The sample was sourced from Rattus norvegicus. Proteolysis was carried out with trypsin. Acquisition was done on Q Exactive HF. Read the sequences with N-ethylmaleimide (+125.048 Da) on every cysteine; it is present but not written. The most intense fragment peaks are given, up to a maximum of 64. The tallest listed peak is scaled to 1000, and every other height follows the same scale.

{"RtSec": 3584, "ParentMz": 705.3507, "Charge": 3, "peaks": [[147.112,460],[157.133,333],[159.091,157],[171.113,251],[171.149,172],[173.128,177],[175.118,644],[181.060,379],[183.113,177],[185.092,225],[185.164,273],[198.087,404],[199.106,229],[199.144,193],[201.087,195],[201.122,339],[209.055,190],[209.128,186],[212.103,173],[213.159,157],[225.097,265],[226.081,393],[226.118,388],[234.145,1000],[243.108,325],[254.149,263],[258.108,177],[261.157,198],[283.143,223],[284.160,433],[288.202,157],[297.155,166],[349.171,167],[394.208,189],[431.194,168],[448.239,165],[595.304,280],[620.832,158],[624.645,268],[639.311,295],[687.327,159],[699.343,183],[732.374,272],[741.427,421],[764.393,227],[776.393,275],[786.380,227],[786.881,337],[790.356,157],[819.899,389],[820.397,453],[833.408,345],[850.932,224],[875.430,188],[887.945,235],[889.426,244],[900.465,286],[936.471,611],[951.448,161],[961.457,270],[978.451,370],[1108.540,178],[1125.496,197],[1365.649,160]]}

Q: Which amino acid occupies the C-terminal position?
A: Lysine (K)

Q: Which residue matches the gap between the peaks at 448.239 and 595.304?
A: Gap of 147.065 observed, consistent with residue mass 147.068 for phenylalanine (F).

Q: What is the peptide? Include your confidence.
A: QNPPQALQEFQTHFVDSK, very high, 99%

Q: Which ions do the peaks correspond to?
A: 147.112 y1, 225.097 b2-H2O, 226.081 b2-NH3, 234.145 y2, 243.108 b2, 297.155 internal PQA, 349.171 y3, 394.208 internal PPQA, 448.239 y4, 595.304 y5, 624.645 y16³⁺, 699.343 prec-H2O³⁺, 732.374 y6, 833.408 y7, 887.945 y15²⁺, 936.471 y16²⁺, 961.457 y8, 1108.540 y9, 1365.649 y11